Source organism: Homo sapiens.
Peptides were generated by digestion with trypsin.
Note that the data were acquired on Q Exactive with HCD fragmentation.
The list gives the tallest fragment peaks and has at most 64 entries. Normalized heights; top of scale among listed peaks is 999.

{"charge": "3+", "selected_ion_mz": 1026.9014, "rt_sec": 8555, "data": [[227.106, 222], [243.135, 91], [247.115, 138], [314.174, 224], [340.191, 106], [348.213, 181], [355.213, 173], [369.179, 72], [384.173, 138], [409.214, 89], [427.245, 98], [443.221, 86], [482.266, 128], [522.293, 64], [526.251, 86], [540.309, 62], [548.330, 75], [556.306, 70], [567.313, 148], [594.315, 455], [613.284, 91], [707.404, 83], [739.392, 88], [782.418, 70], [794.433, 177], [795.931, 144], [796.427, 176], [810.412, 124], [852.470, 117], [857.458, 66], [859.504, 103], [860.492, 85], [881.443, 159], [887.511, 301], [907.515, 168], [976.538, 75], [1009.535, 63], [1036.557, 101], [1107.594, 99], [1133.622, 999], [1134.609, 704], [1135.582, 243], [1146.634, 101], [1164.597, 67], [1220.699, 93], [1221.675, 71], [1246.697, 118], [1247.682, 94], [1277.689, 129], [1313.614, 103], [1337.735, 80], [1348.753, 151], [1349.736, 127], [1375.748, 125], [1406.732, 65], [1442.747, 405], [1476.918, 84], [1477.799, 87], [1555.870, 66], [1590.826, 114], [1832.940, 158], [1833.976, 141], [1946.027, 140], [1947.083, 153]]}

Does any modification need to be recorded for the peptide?
No modifications to list.

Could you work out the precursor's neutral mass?
Take the m/z, subtract 1.00728, multiply what remains by 3, and you get 3077.682 Da.

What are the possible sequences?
{"IAELEMGLLHLQQNIEIPEISLPIHPM": "high, 99%"}

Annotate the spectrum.
  1133.622 y(10)
  1134.609 b(20)-NH3^2
  594.315 y(5)
  314.174 b(3)
  227.106 internal PE
  794.433 y(7)
  796.427 b(14)^2 13C
  907.515 y(8)
  1832.940 b(16)
  1348.753 b(12)
  567.313 y(10)^2
  795.931 b(14)^2
  1946.027 b(17)
  384.173 y(3)
  247.115 y(2)
  1375.748 y(12)
  1246.697 y(11)
  852.470 b(15)^2
  1590.826 b(14)
  340.191 internal EIP
  1036.557 y(9)
  1107.594 b(10)
  1220.699 b(11)
  243.135 internal EL
  443.221 internal AELE
  707.404 y(6)
  556.306 b(5)
  857.458 b(8)
  540.309 internal PEISL

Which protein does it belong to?
Cytoplasmic dynein 1 heavy chain 1 (DYNC1H1, Q14204), residues 186 to 212.